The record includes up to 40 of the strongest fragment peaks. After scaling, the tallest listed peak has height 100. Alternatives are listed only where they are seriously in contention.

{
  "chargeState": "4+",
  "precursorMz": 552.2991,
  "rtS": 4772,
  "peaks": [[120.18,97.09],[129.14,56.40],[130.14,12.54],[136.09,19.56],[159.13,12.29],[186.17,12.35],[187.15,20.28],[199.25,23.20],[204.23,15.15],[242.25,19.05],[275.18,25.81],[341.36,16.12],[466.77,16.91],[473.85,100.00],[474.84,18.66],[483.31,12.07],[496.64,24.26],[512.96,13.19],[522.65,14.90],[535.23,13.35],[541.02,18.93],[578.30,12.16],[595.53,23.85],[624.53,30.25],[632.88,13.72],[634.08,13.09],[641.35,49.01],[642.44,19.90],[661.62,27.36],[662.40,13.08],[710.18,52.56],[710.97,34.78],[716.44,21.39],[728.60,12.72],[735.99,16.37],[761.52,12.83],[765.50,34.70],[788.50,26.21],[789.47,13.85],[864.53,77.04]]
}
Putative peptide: KLNS(+27.99)AVFPGGQGGPLMHVIAGK - less likely
Annotated peaks: {"473.85": "y15 3+", "120.18": "immonium F", "129.14": "y1-H2O", "710.18": "y15 2+", "641.35": "b6", "624.53": "y6", "661.62": "y14 2+", "788.50": "b7", "275.18": "y3", "187.15": "y2-NH3", "642.44": "b6 13C", "242.25": "b2", "204.23": "y2", "789.47": "b7 13C", "632.88": "y13 2+", "186.17": "y2-H2O", "483.31": "y9 2+"}

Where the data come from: Protease used: trypsin. Which instrument and fragmentation? Orbitrap Fusion and HCD. The fragment scans are low resolution (about ±0.5 m/z).